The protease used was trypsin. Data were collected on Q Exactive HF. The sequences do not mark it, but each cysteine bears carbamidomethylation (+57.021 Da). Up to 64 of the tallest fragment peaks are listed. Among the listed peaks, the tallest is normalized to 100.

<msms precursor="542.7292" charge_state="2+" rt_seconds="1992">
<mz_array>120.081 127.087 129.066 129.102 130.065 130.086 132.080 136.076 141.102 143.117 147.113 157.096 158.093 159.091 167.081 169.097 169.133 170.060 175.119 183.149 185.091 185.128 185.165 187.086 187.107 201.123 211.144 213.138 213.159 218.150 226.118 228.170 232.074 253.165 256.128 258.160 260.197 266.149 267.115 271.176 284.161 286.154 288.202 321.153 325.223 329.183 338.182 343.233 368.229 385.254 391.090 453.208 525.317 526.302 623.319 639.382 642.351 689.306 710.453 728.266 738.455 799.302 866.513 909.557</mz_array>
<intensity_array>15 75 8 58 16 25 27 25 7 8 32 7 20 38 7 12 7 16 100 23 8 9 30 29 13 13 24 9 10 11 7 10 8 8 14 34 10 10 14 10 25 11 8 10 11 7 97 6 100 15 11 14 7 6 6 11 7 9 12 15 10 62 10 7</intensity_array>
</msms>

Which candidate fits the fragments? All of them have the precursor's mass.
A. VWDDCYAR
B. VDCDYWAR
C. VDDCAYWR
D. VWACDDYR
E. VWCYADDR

The answer is D. Looking at matched b and y ions, we get 3 for A, 1 for B, 1 for C, 6 for D and 3 for E.

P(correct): 0.98
Ion assignments: imm Y (136.076), y1-NH3 (158.093), imm W (159.091), y1 (175.119), a2 (258.160), b2 (286.154), y2-NH3 (321.153), y2 (338.182), internal-CDD (391.090), y3 (453.208), y5 (728.266), y6 (799.302)